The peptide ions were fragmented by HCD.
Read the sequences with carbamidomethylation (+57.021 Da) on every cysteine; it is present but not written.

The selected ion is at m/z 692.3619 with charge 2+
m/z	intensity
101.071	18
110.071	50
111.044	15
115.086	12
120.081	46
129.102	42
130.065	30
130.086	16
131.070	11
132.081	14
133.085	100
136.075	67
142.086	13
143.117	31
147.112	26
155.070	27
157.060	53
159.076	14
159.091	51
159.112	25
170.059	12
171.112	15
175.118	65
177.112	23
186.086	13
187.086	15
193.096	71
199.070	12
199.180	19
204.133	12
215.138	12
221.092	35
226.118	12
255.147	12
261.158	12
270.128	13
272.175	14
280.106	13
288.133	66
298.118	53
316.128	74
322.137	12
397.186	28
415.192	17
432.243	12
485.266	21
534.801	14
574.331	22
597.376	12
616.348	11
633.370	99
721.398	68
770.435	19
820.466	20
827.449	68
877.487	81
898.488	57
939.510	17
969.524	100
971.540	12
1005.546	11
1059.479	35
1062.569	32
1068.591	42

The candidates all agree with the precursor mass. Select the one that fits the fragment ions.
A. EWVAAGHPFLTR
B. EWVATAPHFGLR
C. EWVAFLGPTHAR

Candidate A. How many b and y ions does each candidate match? 11 for A, 8 for B and 8 for C.

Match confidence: 99%
Peaks accounted for:
m/z 110.07: immonium H
m/z 120.08: immonium F
m/z 143.12: internal VA-CO
m/z 159.09: immonium W
m/z 171.11: internal VA
m/z 175.12: y1
m/z 215.14: internal LT
m/z 261.16: internal FL
m/z 288.13: a2
m/z 298.12: b2-H2O
m/z 316.13: b2
m/z 397.19: b3-H2O
m/z 415.19: b3
m/z 485.27: y9 2+
m/z 534.80: y10 2+
m/z 616.35: y5-NH3
m/z 633.37: y5
m/z 770.44: y6
m/z 827.45: y7
m/z 898.49: y8
m/z 969.52: y9
m/z 1068.59: y10